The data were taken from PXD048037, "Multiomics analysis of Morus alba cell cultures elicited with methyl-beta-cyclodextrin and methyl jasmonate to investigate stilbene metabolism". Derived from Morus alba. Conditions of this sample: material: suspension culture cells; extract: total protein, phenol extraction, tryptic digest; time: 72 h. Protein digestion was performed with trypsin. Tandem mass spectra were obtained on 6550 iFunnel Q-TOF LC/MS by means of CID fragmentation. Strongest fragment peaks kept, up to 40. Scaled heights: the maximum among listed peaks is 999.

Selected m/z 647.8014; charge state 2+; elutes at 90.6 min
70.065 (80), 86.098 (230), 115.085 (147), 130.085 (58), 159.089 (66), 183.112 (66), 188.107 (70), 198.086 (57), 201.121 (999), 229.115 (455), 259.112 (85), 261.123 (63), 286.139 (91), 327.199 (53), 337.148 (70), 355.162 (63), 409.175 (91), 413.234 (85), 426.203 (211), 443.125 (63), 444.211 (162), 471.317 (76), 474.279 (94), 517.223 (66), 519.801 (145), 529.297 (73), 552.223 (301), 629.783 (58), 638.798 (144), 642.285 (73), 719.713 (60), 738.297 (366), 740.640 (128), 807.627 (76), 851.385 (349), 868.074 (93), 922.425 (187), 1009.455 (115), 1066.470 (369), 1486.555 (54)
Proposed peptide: DLGSALWDMMR
How sure: confident
Formula: C55H87N15O17S2
Monoisotopic mass: 1293.5846 Da
Error: +2.8 ppm
Cleavages seen: 6 of 10
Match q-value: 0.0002
From protein: Late embryogenesis abundant protein Lea14-A (L484_020339, W9RF40)
Residues: 263-273
Observed mass: 1293.588 Da
Residues whose order the peaks leave open: D1-L2, D8-R11
Ions assigned: 201.12 is a2, 229.12 is b2, 1066.47 is y9, 738.30 is y5, 851.39 is y6, 552.22 is y4, 86.10 is L/I immonium, 426.20 is y6^2, 922.43 is y7, 444.21 is b5, 638.80 is prec-H2O^2, 1009.46 is y8, 286.14 is b3, 159.09 is W immonium, 355.16 is b4-H2O